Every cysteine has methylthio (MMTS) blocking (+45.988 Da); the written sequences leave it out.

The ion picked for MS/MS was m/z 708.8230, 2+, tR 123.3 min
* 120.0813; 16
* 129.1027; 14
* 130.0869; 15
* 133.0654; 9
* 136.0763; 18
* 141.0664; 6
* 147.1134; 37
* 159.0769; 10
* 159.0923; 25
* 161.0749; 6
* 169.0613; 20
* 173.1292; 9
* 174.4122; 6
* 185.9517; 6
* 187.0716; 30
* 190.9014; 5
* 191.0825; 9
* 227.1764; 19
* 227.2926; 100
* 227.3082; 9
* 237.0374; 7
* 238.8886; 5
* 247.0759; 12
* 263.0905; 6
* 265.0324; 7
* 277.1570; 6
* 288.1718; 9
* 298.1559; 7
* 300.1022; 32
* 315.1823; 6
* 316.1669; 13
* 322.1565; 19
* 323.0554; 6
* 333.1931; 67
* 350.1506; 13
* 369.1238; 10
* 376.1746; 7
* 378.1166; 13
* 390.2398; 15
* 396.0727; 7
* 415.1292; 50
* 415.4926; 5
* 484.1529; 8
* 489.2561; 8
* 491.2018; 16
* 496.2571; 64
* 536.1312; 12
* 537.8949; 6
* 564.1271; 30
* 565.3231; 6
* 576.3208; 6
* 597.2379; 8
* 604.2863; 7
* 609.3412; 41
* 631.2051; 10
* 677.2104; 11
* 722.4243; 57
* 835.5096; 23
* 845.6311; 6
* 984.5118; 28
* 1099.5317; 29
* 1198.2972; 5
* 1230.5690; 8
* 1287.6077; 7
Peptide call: EGMDCILLYWK [high, 99%]
Mods: only the fixed ones
Monoisotopic mass: 1415.6288 Da
Explained intensity: 73%
Cleavages seen: 10 of 10
Observed mass: 1415.631 Da
Ion assignments:
147.1134 y1
333.1931 y2
496.2571 y3
609.3412 y4
722.4243 y5
835.5096 y6
984.5118 y7
1099.5317 y8
1230.5690 y9
1287.6077 y10
187.0716 b2
129.1027 y1-H2O
130.0869 y1-NH3
315.1823 y2-H2O
316.1669 y2-NH3
169.0613 b2-H2O
300.1022 b3-H2O
415.1292 b4-H2O
564.1271 b5-H2O
677.2104 b6-H2O
159.0769 a2
227.1764 int(IL)
237.0374 int(DC-CO)
247.0759 int(MD)
263.0905 int(CI)
265.0324 int(DC)
277.1570 int(LY)
322.1565 int(YW-CO)
350.1506 int(YW)
376.1746 int(CIL)
378.1166 int(DCI)
390.2398 int(LLY)
396.0727 int(MDC)
489.2561 int(CILL)
491.2018 int(DCIL)
576.3208 int(LLYW)
136.0763 imm Y
159.0923 imm W

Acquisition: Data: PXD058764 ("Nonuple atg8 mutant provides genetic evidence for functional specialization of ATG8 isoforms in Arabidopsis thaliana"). organism=Arabidopsis thaliana. Sample conditions: strain: Col-0; material: seedlings, 7-day-old; extract: streptavidin pull-down of biotinylated proteins, on-bead trypsin digest. The enzyme used for digestion was trypsin. The spectra come from Orbitrap Exploris 480, and fragmentation was by HCD.